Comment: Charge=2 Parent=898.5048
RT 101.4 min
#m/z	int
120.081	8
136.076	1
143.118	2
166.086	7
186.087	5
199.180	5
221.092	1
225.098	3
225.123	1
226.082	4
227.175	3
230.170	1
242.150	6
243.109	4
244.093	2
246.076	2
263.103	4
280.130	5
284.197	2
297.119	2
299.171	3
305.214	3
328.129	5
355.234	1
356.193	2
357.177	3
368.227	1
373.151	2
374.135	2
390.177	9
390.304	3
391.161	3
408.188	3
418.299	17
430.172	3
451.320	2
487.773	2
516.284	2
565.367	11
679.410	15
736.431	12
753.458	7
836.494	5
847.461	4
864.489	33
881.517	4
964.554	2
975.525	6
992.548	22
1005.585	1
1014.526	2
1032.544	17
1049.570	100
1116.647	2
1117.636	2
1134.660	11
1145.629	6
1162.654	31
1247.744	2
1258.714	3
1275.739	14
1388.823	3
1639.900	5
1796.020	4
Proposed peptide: (+304.21)-LFNGQQGIIIQNF (very high)
Modified residues: a TMTpro tag on the N-terminus
Mass error: -0.1 ppm
Share of listed intensity explained: 85%
Backbone bonds with an ion: 12 of 12
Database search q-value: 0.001
Protein: Neuronal growth regulator 1 (Negr1, Q9Z0J8)
Position in protein: 258-270
Peptide ends: one end was not made by the enzyme
Residues whose order the peaks leave open: none
Matched peaks: 120.081 (imm(F)) | 166.086 (y1) | 186.087 (internal-GQ) | 199.180 (internal-II-CO) | 227.175 (internal-II) | 242.150 (internal-IQ) | 243.109 (internal-QN) | 263.103 (y2-NH3) | 280.130 (y2) | 284.197 (internal-GII) | 299.171 (internal-QGI) | 305.214 (whole tag) | 355.234 (internal-IIQ) | 356.193 (internal-IQN) | 390.177 (y3-H2O) | 390.304 (a1) | 391.161 (y3-NH3) | 408.188 (y3) | 418.299 (b1) | 565.367 (b2) | 679.410 (b3) | 736.431 (b4) | 836.494 (a5) | 847.461 (b5-NH3) | 864.489 (b5) | 964.554 (a6) | 975.525 (b6-NH3) | 992.548 (b6) | 1032.544 (b7-NH3) | 1049.570 (b7) | 1134.660 (a8) | 1145.629 (b8-NH3) | 1162.654 (b8) | 1247.744 (a9) | 1258.714 (b9-NH3) | 1275.739 (b9) | 1388.823 (b10)

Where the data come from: Material from Rattus norvegicus was analysed. The proteins underwent trypsin digestion. The instrument used was Q Exactive HF.